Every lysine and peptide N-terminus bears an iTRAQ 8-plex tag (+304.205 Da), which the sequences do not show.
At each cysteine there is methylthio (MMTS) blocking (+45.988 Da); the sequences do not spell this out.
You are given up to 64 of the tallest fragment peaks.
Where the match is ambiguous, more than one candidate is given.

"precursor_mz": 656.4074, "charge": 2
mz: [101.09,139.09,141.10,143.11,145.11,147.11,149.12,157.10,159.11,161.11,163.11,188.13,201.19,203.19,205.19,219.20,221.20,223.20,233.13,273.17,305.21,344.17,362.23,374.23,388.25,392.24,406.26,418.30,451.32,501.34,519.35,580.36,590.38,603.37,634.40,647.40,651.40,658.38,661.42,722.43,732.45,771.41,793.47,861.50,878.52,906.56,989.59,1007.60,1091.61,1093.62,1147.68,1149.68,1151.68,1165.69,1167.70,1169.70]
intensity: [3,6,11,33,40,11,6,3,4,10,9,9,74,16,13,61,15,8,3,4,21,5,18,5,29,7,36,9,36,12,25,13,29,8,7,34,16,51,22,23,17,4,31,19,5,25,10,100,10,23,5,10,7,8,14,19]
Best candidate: TIAAAEK [0.99]
PTMs: only the fixed ones | Formula: C44[13C]14H102N14[15N]2O17 | Calculated monoisotopic mass: 1310.8019 Da | Precursor mass error: -1.3 ppm | Explained intensity: 34% | Bonds covered: 6 of 6 | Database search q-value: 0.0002 | Neutral mass: 1310.800 Da
Matched peaks: 406.26 [b1], 451.32 [y1], 647.40 [precursor-H2O++], 793.47 [y5], 590.38 [b3], 519.35 [b2], 906.56 [y6], 722.43 [y4], 661.42 [b4], 305.21 [intact tag], 861.50 [b6], 732.45 [b5], 651.40 [y3], 580.36 [y2], 501.34 [b2-H2O]

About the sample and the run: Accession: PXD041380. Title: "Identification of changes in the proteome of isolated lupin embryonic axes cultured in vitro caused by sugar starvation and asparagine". The study covers Lupinus albus and Lupinus mutabilis. Conditions of this sample: material: embryonic axes; time: 96 h in vitro culture; medium: Heller medium. Protein cleavage by trypsin. The spectra were recorded on Q Exactive.